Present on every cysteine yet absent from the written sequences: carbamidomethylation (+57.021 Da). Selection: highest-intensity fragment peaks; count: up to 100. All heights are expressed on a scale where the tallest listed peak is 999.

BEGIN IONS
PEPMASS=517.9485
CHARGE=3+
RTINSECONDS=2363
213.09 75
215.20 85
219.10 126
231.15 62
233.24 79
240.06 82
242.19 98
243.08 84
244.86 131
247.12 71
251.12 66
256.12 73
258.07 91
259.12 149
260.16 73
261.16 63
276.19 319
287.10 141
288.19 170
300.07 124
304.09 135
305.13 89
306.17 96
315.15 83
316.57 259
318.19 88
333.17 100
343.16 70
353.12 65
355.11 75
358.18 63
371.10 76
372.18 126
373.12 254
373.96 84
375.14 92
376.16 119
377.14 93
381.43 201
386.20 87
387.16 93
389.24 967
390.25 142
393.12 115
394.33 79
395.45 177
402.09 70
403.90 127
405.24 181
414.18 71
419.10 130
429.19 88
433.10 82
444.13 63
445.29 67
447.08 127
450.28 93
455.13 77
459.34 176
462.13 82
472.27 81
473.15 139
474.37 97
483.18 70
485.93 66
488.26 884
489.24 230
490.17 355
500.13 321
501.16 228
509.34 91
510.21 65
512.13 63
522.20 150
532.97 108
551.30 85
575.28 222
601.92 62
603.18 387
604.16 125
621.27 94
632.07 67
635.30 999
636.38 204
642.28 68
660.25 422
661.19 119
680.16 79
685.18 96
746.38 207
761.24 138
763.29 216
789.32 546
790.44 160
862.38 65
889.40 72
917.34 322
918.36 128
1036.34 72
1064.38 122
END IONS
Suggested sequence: FREGLGEQFVLTR
Confidence in the match: almost certain
Other contenders: nothing close
Mods: none
Formula: C70H110N20O20
Theoretical neutral mass: 1550.8205 Da
Intensity explained: 54%
Bond coverage: 10 of 12
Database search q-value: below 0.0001
Source protein: Transcriptional regulator MraZ (mraZ, P55343)
Residues: 22-34
Species: Bacillus subtilis
Precursor neutral mass: 1550.824 Da
What each peak is: 258.07 = y2-H2O+, 259.12 = y2-NH3+, 276.19 = y2+, 287.10 = b2-NH3+, 304.09 = b2+, 371.10 = y3-H2O+, 372.18 = y3-NH3+, 389.24 = y3+, 390.25 = y3+ isotope, 433.10 = b3+, 450.28 = b8-H2O++, 459.34 = b8++, 462.13 = a4+, 473.15 = b4-NH3+, 488.26 = y4+, 489.24 = y4+ isotope, 490.17 = b4+, 532.97 = b9++, 575.28 = a5+, 603.18 = b5+, 604.16 = b5+ isotope, 635.30 = y5+, 636.38 = y5+ isotope, 642.28 = b6-H2O+, 660.25 = b6+, 661.19 = b6+ isotope, 763.29 = y6+, 789.32 = b7+, 790.44 = b7+ isotope, 917.34 = b8+, 918.36 = b8+ isotope, 1064.38 = b9+

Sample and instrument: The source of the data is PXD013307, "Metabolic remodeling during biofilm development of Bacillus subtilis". Source organism: Bacillus subtilis subsp. subtilis NCIB 3610 = ATCC 6051 = DSM 10. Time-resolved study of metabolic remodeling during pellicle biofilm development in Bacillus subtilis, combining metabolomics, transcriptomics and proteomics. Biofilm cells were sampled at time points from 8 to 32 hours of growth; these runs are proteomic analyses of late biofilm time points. The sample: strain: NCIB 3610; material: pellicle biofilm cells; time: 28 h. The digestion used trypsin. The fragments were produced by HCD. The fragment scans are low resolution (about ±0.5 m/z).